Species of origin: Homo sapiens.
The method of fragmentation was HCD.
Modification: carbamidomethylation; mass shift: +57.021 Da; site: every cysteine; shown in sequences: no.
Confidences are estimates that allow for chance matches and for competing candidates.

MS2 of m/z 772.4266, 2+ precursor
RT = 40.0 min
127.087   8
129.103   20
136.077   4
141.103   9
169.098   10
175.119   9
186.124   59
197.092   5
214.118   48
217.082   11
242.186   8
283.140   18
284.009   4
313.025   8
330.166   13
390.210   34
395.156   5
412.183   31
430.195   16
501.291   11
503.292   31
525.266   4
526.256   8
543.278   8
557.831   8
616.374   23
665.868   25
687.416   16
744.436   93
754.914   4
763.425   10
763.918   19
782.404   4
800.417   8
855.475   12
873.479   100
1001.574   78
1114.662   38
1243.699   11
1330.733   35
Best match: NVSELKEGAILGTGR (prob. 0.99)
PTMs: none
Precursor error: +1.3 ppm
Backbone bonds with an ion: 11 of 14
Organism: Homo sapiens
Peak identities:
127.087   8 = ?
129.103   20 = ?
136.077   4 = ?
141.103   9 = ?
169.098   10 = ?
175.119   9 = y1
186.124   59 = a2
197.092   5 = b2-NH3
214.118   48 = b2
217.082   11 = SE internal
242.186   8 = LK internal
283.140   18 = b3-H2O
284.009   4 = ?
313.025   8 = ?
330.166   13 = SEL internal
390.210   34 = y4
395.156   5 = ?
412.183   31 = b4-H2O
430.195   16 = b4
501.291   11 = y10(2+)
503.292   31 = y5
525.266   4 = b5-H2O
526.256   8 = b5-NH3
543.278   8 = b5
557.831   8 = y11(2+)
616.374   23 = y6
665.868   25 = y13(2+)
687.416   16 = y7
744.436   93 = y8
754.914   4 = ?
763.425   10 = precursor-H2O(2+)
763.918   19 = precursor-NH3(2+)
782.404   4 = b7-H2O
800.417   8 = b7
855.475   12 = y9-H2O
873.479   100 = y9
1001.574   78 = y10
1114.662   38 = y11
1243.699   11 = y12
1330.733   35 = y13